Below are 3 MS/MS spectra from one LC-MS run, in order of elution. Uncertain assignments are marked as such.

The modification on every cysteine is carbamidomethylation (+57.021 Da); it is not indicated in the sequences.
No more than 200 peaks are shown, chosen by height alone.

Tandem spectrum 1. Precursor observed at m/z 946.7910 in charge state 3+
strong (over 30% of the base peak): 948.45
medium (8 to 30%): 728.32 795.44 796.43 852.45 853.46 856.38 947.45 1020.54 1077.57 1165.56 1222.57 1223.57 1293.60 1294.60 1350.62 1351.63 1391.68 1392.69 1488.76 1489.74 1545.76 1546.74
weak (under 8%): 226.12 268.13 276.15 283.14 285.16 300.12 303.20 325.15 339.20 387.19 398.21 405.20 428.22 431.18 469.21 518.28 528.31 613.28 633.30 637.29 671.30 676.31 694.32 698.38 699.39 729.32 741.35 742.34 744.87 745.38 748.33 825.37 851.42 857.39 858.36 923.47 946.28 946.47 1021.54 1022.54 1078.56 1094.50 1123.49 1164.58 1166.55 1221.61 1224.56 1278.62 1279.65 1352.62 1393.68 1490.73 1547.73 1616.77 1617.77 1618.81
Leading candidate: GAP[Oxidation]GEKGEGGPP[Oxidation]GVAGPP[Oxidation]GGSGPAGPP[Oxidation]GPQGVK (0.55)
Fragment ions: int(PQ) 226.12, int(GPP[Oxidation]) 268.13, int(GPQ) 283.14, int(QGV) 285.16, int(P[Oxidation]GE) 300.12, y(3) 303.20, int(GGPP[Oxidation]) 325.15, y(5) 528.31, y(7) 698.38, y(7) isotope 699.39, b(8) 742.34, y(17)²⁺ 744.87, y(17)²⁺ isotope 745.38, y(8) 795.44, y(9) 852.45, y(9) isotope 853.46, b(10) 856.38, y(11) 1020.54, y(11) isotope 1021.54, y(11) 2nd isotope 1022.54, y(12) 1077.57, b(13) 1123.49, y(13) 1164.58, y(14) 1221.61, b(14) 1222.57, b(14) isotope 1223.57, y(15) 1278.62, b(15) 1293.60, b(15) isotope 1294.60, b(16) 1350.62, b(16) isotope 1351.63, y(16) 1391.68, y(16) isotope 1392.69, y(16) 2nd isotope 1393.68, y(17) 1488.76, y(18) 1545.76, y(19) 1616.77, y(19) isotope 1617.77

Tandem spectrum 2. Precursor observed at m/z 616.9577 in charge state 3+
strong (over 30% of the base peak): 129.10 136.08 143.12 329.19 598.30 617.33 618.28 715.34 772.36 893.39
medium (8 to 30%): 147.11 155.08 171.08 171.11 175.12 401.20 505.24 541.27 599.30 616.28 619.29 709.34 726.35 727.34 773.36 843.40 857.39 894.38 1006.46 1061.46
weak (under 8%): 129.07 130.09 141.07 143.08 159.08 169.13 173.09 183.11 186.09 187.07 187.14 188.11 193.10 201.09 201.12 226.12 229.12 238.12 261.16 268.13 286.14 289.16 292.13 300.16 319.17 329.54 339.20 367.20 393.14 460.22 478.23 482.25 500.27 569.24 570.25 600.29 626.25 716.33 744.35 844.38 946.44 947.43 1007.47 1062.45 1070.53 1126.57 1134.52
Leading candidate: GPP[Oxidation]GPM[Oxidation]GPP[Oxidation]GLAGPP[Oxidation]GESGR (0.25); GPP[Oxidation]GP[Oxidation]MGPP[Oxidation]GLAGPP[Oxidation]GESGR (0.25); GP[Oxidation]P[Oxidation]GPMGPP[Oxidation]GLAGPP[Oxidation]GESGR (0.10)
Positional isomers that this scan does not fully resolve.
Fragment ions under the best match: b(2) 155.08, y(1) 175.12, int(AGP) 226.12, b(3) 268.13, y(3) 319.17, int(LAGP) 339.20, y(5) 505.24, b(6) 569.24, b(7) 626.25, y(7) 715.34, y(8) 772.36, y(9) 843.40, b(10) 893.39, b(10) isotope 894.38, b(11) 1006.46, b(11) isotope 1007.47, b(13)-CH4SO 1070.53, b(13) 1134.52

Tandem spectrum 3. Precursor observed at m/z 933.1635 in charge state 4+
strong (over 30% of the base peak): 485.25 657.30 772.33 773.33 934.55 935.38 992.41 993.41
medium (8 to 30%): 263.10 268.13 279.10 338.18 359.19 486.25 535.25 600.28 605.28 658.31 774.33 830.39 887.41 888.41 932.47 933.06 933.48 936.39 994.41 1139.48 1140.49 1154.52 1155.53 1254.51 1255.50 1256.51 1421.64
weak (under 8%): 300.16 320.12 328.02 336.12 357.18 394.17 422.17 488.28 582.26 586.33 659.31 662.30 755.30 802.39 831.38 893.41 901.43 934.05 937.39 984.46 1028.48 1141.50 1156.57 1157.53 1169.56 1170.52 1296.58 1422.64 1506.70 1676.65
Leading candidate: GPQGHQGPAGPP[Oxidation]GPP[Oxidation]GP[Oxidation]PGPP[Oxidation]GVSGGGYDFGYDGDFYR (0.15); GPQGHQGPAGPP[Oxidation]GP[Oxidation]PGPP[Oxidation]GPP[Oxidation]GVSGGGYDFGYDGDFYR (0.15)
Positional isomers that this scan does not fully resolve.
Fragment ions under the best match: int(DF) 263.10, int(GPP[Oxidation]) 268.13, int(YD) 279.10, int(DFG) 320.12, int(GYD) 336.12, y(2) 338.18, y(3) 485.25, y(3) isotope 486.25, int(PP[Oxidation]GPP[Oxidation]G) 535.25, y(4)-H2O 582.26, y(4) 600.28, b(6) 605.28, y(5) 657.30, y(5) isotope 658.31, y(5) 2nd isotope 659.31, b(7) 662.30, y(6)-NH3 755.30, y(6) 772.33, y(6) isotope 773.33, y(6) 2nd isotope 774.33, b(9) 830.39, b(10) 887.41, b(10) isotope 888.41, b(20)²⁺ 893.41, y(7) 935.38, y(7) isotope 936.39, y(7) 2nd isotope 937.39, b(11) 984.46, y(8) 992.41, y(8) isotope 993.41, y(8) 2nd isotope 994.41, y(9) 1139.48, y(9) isotope 1140.49, b(13) 1154.52, b(13) isotope 1155.53, y(10) 1254.51, y(10) isotope 1255.50, y(10) 2nd isotope 1256.51, b(16) 1421.64, b(16) isotope 1422.64

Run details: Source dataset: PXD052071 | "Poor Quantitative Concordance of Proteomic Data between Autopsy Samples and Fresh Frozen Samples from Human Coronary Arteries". Organism: Homo sapiens. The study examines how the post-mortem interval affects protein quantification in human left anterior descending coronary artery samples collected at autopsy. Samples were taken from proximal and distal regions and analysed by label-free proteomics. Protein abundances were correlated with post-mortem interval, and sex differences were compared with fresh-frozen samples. Conditions of this sample: material: left anterior descending coronary artery, proximal segment. The enzyme used for digestion was trypsin. The measurements used Q Exactive HF as the mass spectrometer and HCD for fragmentation.